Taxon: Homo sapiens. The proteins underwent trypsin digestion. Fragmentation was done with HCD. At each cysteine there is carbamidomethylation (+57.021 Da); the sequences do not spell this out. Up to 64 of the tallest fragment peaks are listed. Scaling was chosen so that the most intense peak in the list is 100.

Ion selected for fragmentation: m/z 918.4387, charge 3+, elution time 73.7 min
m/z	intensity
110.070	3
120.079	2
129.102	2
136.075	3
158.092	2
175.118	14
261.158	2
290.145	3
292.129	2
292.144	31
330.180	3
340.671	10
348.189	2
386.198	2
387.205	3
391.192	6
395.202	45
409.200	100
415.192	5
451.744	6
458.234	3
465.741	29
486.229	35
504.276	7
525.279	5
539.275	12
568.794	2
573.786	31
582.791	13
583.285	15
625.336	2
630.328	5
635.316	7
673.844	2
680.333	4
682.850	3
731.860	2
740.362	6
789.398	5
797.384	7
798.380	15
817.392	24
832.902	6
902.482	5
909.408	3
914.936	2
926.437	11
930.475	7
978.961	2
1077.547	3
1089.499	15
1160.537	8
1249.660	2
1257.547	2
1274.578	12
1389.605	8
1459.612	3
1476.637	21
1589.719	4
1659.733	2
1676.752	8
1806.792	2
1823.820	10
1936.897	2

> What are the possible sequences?
[Acetyl]-RSEAPPHIFSISDNAYQYMLTDR
Probability correct: 0.99
Other possibilities: none

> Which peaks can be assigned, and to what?
b7^2 at 409.200 | b4 at 486.229 | b10-18^2 at 573.786 | b5^2 at 292.144 | b8^2 at 465.741 | b7 at 817.392 | y12 at 1476.637 | y8 at 1089.499 | b5 at 583.285 | y6 at 798.380 | y1 at 175.118 | b10^2 at 582.791 | y10 at 1274.578 | b9^2 at 539.275 | y7 at 926.437 | y15 at 1823.820 | b6^2 at 340.671 | y14 at 1676.752 | y9 at 1160.537 | y11 at 1389.605 | y5 at 635.316 | b8 at 930.475 | b14^2 at 797.384 | y4 at 504.276 | b15^2 at 832.902 | b13^2 at 740.362 | y3 at 391.192 | b11-18^2 at 630.328 | a7 at 789.398 | b3 at 415.192 | a8 at 902.482 | b6 at 680.333 | y13 at 1589.719 | immonium Y at 136.075 | immonium H at 110.070 | y7-17 at 909.408 | a4 at 458.234 | y2 at 290.145 | b9 at 1077.547 | b12^2 at 682.850 | int IFS-18 at 330.180 | y12-17 at 1459.612 | int YQ at 292.129 | b12-18^2 at 673.844 | y14-17 at 1659.733 | int IFS at 348.189 | immonium F at 120.079 | y15-17 at 1806.792 | y1-17 at 158.092 | y10-17 at 1257.547 | y16 at 1936.897 | int IF at 261.158

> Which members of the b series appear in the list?
b3, b4, b5, b6, b7, b8, b9, b10, b12, b13, b14 and b15.

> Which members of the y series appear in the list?
y1, y2, y3, y4, y5, y6, y7, y8, y9, y10, y11, y12, y13, y14, y15 and y16.

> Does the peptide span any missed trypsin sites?
Uncut after R1; total 1.